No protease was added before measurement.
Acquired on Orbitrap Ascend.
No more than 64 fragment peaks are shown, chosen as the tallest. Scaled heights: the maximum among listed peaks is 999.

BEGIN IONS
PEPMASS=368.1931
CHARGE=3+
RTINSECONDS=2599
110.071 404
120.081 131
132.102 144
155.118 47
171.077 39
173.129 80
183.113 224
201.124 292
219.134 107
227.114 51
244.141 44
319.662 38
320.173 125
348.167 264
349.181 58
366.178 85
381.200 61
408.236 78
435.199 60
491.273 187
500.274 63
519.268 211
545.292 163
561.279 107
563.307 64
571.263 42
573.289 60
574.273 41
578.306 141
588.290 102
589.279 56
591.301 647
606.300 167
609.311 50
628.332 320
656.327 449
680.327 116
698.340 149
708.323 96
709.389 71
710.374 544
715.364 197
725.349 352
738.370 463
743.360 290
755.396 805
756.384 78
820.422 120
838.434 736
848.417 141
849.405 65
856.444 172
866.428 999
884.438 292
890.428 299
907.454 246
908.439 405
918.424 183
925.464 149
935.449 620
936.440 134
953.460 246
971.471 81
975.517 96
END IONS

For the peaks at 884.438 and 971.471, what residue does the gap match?
Spacing 87.033 -> serine (S), residue mass 87.032.

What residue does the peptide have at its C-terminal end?
Leucine or isoleucine [L/I].

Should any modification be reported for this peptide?
No modification to report.

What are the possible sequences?
  EVHSRFQSL, high

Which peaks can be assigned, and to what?
110.071 is immonium H, 120.081 is immonium F, 132.102 is y1, 201.124 is a2, 219.134 is y2, 348.167 is b3-18, 366.178 is b3, 381.200 is int. HSR, 435.199 is b4-18, 519.268 is int. SRFQ, 591.301 is b5-18, 609.311 is b5, 738.370 is b6-18, 756.384 is b6, 856.444 is y7-18, 866.428 is b7-18, 884.438 is b7, 953.460 is b8-18, 971.471 is b8

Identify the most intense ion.
The annotation at m/z 866.428 is b7-18, which stands for the first 7 residues (EVHSRFQ), charge 1+ after loss of water.